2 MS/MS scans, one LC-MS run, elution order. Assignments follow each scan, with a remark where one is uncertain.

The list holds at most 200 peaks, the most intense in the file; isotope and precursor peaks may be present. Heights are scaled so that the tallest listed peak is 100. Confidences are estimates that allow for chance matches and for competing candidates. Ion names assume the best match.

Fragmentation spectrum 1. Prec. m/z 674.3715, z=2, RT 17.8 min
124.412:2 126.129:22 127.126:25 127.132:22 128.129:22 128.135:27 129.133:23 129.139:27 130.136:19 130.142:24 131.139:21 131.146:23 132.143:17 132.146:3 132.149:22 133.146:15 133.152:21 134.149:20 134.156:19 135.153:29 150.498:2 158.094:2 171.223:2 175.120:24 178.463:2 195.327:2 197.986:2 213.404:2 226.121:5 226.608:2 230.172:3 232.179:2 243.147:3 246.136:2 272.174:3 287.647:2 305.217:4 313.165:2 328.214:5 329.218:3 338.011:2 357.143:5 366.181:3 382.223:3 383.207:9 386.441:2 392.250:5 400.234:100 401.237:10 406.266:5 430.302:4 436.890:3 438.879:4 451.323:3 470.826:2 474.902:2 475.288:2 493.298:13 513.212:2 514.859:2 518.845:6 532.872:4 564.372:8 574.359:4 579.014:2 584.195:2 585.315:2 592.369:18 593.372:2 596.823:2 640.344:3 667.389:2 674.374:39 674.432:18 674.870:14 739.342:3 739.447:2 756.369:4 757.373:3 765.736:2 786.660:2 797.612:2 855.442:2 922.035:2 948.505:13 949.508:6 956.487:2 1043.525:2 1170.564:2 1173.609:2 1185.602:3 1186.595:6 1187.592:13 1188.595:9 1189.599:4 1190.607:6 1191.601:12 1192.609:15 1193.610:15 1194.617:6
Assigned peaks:
- y1, 175.120
- y3, 400.234
- y7, 756.369
- y8, 855.442
- y9, 956.487
- b1, 392.250
- b2, 493.298
- b3, 592.369
- b7, 948.505
- b9, 1173.609
- y1-NH3, 158.094
- y3-H2O, 382.223
- y3-NH3, 383.207
- y7-NH3, 739.342
- b2-H2O, 475.288
- b3-H2O, 574.359
- a3, 564.372
- parent++, 674.374
- int. PQ, 226.121
- int. PGSD, 357.143
- cleaved tag, 305.217
- reporter, 126.129
- reporter, 127.126
- reporter, 127.132
- reporter, 128.129
- reporter, 128.135
- reporter, 129.133
- reporter, 129.139
- reporter, 130.136
- reporter, 130.142
- reporter, 131.139
- reporter, 131.146
- reporter, 132.143
- reporter, 132.146
- reporter, 132.149
- reporter, 133.146
- reporter, 133.152
- reporter, 134.149
- reporter, 134.156
- reporter, 135.153
- y3 iso1, 401.237
- b3 iso1, 593.372
- parent++ iso1, 674.870
- y7 iso1, 757.373
- b7 iso1, 949.508
Best candidate: [+304.2071]-STVPGSDPQR
Assignment confidence: favoured, 70%
Alternative assignments: none

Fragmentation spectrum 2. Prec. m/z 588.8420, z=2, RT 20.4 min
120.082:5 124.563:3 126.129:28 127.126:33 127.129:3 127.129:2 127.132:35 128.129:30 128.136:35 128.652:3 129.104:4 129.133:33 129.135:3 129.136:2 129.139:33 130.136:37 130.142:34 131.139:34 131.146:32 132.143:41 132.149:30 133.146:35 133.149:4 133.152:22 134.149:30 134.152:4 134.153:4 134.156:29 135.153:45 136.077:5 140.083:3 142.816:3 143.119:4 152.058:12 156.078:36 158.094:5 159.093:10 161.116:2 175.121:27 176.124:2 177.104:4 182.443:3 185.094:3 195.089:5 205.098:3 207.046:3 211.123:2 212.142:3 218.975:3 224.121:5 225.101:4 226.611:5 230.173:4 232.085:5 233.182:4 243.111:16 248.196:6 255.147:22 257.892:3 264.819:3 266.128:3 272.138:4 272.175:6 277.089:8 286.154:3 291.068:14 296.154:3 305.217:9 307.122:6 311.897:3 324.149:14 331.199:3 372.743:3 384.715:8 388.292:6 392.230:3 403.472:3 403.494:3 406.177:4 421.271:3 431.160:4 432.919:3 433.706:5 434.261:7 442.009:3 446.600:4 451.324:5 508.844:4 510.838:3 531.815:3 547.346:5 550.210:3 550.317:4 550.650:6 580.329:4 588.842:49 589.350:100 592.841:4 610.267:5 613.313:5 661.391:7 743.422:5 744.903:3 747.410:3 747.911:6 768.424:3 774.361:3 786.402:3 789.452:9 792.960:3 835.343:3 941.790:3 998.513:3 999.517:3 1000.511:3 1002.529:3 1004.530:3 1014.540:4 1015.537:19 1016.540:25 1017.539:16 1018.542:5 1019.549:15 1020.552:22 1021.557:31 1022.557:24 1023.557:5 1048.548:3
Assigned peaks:
- y1, 175.121
- y6, 743.422
- b1, 434.261
- b2, 547.346
- b3, 661.391
- b4, 789.452
- y1-NH3, 158.094
- y2-NH3, 272.138
- y5-NH3, 613.313
- parent-NH3++, 580.329
- parent++, 588.842
- cleaved tag, 305.217
- reporter, 126.129
- reporter, 127.126
- reporter, 127.129
- reporter, 127.129
- reporter, 127.132
- reporter, 128.129
- reporter, 128.136
- reporter, 129.133
- reporter, 129.135
- reporter, 129.136
- reporter, 129.139
- reporter, 130.136
- reporter, 130.142
- reporter, 131.139
- reporter, 131.146
- reporter, 132.143
- reporter, 132.149
- reporter, 133.146
- reporter, 133.149
- reporter, 133.152
- reporter, 134.149
- reporter, 134.152
- reporter, 134.153
- reporter, 134.156
- reporter, 135.153
- y1 iso1, 176.124
Best candidate: [+304.2071]-EINQVNR
Assignment confidence: uncertain, 40%
Alternative assignments: none

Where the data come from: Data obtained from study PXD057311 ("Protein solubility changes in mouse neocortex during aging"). Origin (species): Mus musculus. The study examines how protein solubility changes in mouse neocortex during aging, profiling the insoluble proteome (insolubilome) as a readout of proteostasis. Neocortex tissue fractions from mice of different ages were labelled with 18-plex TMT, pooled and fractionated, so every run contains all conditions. The peptides result from digestion with trypsin. The mass spectrometer used was Orbitrap Exploris 480, with HCD as the fragmentation method.